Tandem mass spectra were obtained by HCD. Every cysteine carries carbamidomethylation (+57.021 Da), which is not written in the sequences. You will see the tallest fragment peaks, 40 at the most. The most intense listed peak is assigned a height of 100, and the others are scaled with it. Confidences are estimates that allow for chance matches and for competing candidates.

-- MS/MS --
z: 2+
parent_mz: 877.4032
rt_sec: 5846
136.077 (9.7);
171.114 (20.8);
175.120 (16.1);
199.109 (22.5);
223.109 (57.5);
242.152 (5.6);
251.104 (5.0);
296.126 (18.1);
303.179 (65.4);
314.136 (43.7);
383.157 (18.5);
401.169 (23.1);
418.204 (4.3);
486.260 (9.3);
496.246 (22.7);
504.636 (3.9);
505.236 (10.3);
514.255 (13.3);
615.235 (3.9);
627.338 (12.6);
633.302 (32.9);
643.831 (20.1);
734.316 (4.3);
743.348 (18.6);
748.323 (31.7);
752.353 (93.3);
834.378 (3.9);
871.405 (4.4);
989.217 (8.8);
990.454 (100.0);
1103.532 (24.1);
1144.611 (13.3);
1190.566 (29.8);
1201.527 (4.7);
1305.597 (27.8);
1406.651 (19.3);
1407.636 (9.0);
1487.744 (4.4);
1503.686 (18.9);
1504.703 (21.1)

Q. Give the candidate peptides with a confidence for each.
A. SYPTDSILEDQSDQR
P(correct): 0.99

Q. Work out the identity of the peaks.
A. 136.077 Imm-Y, 171.114 PT-CO internal, 175.120 y1, 199.109 PT internal, 223.109 a2, 251.104 b2, 296.126 PTD-H2O internal, 303.179 y2, 314.136 PTD internal, 401.169 PTDS internal, 418.204 y3, 505.236 y4, 514.255 PTDSI internal, 627.338 PTDSIL internal, 633.302 y5, 743.348 y13-H2O^2+, 748.323 y6, 752.353 y13^2+, 990.454 y8, 1103.532 y9, 1190.566 y10, 1305.597 y11, 1406.651 y12, 1503.686 y13

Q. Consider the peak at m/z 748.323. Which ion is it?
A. m/z 748.323 is labelled y6, which refers to the last 6 residues (DQSDQR), charge 1+.

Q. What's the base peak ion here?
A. That peak, m/z 990.454, is y8: the last 8 residues (LEDQSDQR), charge 1+.

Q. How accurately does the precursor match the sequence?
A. The calculated value is m/z 877.3974, and the resulting error is +6.6 ppm.